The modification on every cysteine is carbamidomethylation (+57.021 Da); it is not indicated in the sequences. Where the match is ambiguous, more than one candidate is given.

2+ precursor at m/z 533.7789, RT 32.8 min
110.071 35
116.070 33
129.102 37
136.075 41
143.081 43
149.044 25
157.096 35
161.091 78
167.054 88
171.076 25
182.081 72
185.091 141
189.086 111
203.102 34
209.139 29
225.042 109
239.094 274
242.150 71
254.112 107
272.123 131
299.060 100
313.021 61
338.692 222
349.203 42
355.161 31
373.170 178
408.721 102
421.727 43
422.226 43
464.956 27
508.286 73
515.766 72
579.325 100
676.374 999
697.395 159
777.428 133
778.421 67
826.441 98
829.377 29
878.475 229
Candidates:
#1 STTTPAVYAR (very high)
Formula: C46H75N13O16
Monoisotopic mass: 1065.5455 Da
Error: -2.1 ppm
Matched intensity: 58%
Source protein: Chymotrypsinogen B2 (CTRB2, Q6GPI1)
Protein positions: 239-248
Species: Homo sapiens
Ion assignments: 136.075 is Imm-Y, 161.091 is a(2), 171.076 is b(2)-H2O, 185.091 is internal TT-H2O, 189.086 is b(2), 203.102 is internal TT, 272.123 is b(3)-H2O, 338.692 is y(6)++, 373.170 is b(4)-H2O, 508.286 is y(4), 579.325 is y(5), 676.374 is y(6), 777.428 is y(7), 878.475 is y(8)

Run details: The sample was sourced from Homo sapiens. The fragmentation method was HCD.